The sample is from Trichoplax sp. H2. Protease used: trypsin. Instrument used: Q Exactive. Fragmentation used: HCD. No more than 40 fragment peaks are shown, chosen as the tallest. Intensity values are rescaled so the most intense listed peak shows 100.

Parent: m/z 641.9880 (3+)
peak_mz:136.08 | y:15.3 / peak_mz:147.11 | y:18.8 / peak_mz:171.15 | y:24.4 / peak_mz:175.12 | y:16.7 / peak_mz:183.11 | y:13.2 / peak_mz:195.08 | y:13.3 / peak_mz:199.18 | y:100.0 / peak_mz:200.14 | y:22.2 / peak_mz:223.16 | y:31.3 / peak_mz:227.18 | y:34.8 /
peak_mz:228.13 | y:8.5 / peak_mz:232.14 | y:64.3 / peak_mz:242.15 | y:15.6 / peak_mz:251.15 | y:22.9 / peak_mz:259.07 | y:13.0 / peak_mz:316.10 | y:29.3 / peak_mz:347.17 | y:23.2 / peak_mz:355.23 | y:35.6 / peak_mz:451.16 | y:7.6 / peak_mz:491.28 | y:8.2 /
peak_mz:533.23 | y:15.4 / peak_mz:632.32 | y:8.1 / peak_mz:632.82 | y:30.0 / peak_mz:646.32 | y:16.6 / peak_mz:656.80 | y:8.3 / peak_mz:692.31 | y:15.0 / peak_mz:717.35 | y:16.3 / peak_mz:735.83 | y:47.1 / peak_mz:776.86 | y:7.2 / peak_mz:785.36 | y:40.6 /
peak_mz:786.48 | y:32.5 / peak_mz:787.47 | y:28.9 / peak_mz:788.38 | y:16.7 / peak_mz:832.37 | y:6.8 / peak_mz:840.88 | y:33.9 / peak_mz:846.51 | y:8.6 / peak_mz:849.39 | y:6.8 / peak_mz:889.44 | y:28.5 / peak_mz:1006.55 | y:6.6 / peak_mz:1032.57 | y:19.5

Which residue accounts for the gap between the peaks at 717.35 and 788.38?
Observed difference: 71.03. Matching residue: alanine (A). Residue mass: 71.04.

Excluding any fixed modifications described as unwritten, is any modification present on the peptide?
None.

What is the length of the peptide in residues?
Peptide length = 19 residues.

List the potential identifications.
IIQVSAGDNHTAALADDGR - 99%

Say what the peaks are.
175.12 = y1 | 199.18 = a2 | 200.14 = internal-QV-CO | 227.18 = b2 | 228.13 = internal-QV | 232.14 = y2 | 242.15 = internal-IQ | 347.17 = y3 | 355.23 = b3 | 533.23 = y5 | 646.32 = y6 | 656.80 = y13(2+) | 692.31 = y14(2+) | 717.35 = y7 | 735.83 = y15(2+) | 776.86 = y16-NH3(2+) | 785.36 = y16(2+) | 788.38 = y8 | 840.88 = y17-NH3(2+) | 849.39 = y17(2+) | 889.44 = y9

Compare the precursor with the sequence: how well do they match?
The calculated value is m/z 641.9888, and the resulting error is -1.3 ppm.

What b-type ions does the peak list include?
b2 and b3.

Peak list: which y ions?
y1, y2, y3, y5, y6, y7, y8, y9, y13, y14, y15, y16 and y17.

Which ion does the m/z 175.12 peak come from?
Ion: y1. m/z: 175.12. Corresponds to the last residue (R), charge 1+.